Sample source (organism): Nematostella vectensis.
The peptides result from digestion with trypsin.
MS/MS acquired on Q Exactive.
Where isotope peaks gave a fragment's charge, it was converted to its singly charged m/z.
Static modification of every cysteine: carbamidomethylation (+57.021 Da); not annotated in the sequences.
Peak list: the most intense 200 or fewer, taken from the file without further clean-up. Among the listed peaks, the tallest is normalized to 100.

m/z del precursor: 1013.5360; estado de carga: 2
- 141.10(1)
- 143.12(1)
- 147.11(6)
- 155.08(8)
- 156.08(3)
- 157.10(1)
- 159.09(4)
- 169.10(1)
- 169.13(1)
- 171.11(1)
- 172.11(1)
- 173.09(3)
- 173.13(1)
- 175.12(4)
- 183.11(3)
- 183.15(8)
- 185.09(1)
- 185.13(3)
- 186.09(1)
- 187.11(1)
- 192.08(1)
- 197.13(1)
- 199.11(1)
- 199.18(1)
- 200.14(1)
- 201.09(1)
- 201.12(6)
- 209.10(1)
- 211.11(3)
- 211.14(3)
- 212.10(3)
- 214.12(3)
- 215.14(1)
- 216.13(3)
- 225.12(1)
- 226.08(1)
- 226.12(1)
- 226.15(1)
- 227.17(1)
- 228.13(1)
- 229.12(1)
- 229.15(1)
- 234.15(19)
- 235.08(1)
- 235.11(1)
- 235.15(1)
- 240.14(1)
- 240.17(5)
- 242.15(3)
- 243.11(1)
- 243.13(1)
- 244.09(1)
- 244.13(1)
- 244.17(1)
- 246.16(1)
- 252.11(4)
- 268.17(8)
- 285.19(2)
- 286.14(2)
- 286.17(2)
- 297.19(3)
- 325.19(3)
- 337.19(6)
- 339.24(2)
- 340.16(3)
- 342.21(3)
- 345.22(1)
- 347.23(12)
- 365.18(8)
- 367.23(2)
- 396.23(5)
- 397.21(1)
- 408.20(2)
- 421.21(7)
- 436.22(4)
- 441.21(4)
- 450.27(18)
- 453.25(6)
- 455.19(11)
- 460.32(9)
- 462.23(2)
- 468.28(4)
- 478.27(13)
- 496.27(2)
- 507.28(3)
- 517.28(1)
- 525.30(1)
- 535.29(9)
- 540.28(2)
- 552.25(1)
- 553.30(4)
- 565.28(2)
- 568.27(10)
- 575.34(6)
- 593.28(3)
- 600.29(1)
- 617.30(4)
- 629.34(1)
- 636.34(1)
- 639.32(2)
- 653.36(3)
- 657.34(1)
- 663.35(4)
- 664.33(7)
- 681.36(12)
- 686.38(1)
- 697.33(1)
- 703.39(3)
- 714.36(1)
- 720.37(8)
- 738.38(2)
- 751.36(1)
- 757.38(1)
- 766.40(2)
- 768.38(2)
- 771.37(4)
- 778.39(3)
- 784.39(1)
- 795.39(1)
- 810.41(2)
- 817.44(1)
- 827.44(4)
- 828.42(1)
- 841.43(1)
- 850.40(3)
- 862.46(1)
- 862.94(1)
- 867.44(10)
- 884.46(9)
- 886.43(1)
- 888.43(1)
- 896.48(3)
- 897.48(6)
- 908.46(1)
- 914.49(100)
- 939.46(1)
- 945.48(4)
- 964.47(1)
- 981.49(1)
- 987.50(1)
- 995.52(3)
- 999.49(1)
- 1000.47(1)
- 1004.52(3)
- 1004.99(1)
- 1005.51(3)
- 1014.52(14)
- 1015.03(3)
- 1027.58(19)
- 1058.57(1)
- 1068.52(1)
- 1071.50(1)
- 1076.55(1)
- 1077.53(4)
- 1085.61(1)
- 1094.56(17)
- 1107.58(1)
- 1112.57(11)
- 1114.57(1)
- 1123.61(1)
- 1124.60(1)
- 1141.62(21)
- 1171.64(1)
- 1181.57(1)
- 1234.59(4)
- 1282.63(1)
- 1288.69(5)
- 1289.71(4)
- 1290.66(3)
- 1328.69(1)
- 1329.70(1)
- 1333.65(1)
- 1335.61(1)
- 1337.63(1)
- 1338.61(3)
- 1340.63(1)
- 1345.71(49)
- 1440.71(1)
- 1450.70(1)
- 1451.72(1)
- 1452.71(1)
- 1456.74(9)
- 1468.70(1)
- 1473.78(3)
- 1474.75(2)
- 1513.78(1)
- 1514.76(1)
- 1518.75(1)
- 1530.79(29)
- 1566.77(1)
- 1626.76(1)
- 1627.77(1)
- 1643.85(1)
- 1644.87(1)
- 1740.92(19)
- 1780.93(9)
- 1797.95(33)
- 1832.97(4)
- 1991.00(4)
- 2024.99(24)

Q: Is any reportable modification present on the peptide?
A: No modification to report.

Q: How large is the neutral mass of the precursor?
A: The calculation (m/z − 1.00728) × 2 returns 2025.057 Da.

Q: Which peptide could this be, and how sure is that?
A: EVGPLGQGFNLPNQDLLSK
Confidence in the match: firm

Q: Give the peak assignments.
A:
| m/z | ion |
|---|---|
| 914.49 | y_8 |
| 1345.71 | y_12 |
| 1797.95 | y_17 |
| 1530.79 | y_14 |
| 1141.62 | y_10 |
| 1027.58 | y_9 |
| 234.15 | y_2 |
| 1740.92 | y_16 |
| 1094.56 | b_11-H2O |
| 478.27 | b_5-H2O |
| 681.36 | b_7 |
| 347.23 | y_3 |
| 1112.57 | b_11 |
| 455.19 | int(PNQD) |
| 568.27 | int(PNQDL) |
| 867.44 | b_9-H2O |
| 535.29 | b_6-H2O |
| 1780.93 | y_17-NH3 |
| 460.32 | y_4 |
| 1456.74 | y_13-NH3 |
| 268.17 | int(GPL) |
| 183.15 | int(PL-CO) |
| 155.08 | int(GP) |
| 365.18 | b_4-H2O |
| 720.37 | b_8-H2O |
| 664.33 | b_7-NH3 |
| 897.48 | y_8-NH3 |
| 201.12 | a_2 |
| 453.25 | int(LPNQ) |
| 575.34 | y_5 |
| 147.11 | y_1 |
| 396.23 | int(PLGQ) |
| 1288.69 | y_11 |
| 553.30 | b_6 |
| 663.35 | b_7-H2O |
| 1289.71 | y_11 M+1 |
| 468.28 | a_5 |
| 653.36 | a_7 |
| 1473.78 | y_13 |
| 703.39 | y_6 |
| 211.14 | int(PL) |
| 340.16 | int(PNQ) |
| 1004.52 | precursor-H2O^2 |
| 325.19 | int(NLP) |
| 896.48 | y_8-H2O |
| 216.13 | y_2-H2O |
| 212.10 | int(PN) |
| 211.11 | b_2-H2O |
| 496.27 | b_5 |
| 367.23 | int(VGPL) |
| 286.14 | b_3 |
| 738.38 | b_8 |
| 636.34 | y_11-NH3^2 |
| 999.49 | b_10 |
| 1513.78 | y_14-NH3 |
| 525.30 | a_6 |
| 862.46 | y_16-NH3^2 |
| 186.09 | int(GQ) |
| 686.38 | y_6-NH3 |
| 229.12 | b_2 |
| 981.49 | b_10-H2O |
| 243.11 | int(NQ) |
| 1124.60 | y_10-NH3 |
| 143.12 | int(LG-CO) |
| 1643.85 | y_15 |
| 1329.70 | y_12-NH3 M+1 |
| 1328.69 | y_12-NH3 |
| 199.18 | int(LL-CO) |
| 235.15 | y_2 M+1 |
| 1123.61 | y_10-H2O |
| 1451.72 | b_14 |
| 244.09 | int(QD) |
| 228.13 | int(NL) |
| 817.44 | y_7 |
| 1566.77 | b_15 |
| 171.11 | int(LG) |
| 757.38 | y_14-NH3^2 |
| 227.17 | int(LL) |
| 200.14 | int(NL-CO) |
| 157.10 | int(VG) |

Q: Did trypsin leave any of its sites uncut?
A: No site was missed.

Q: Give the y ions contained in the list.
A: y1, y2, y3, y4, y5, y6, y7, y8, y9, y10, y11, y12, y13, y14, y15, y16 and y17.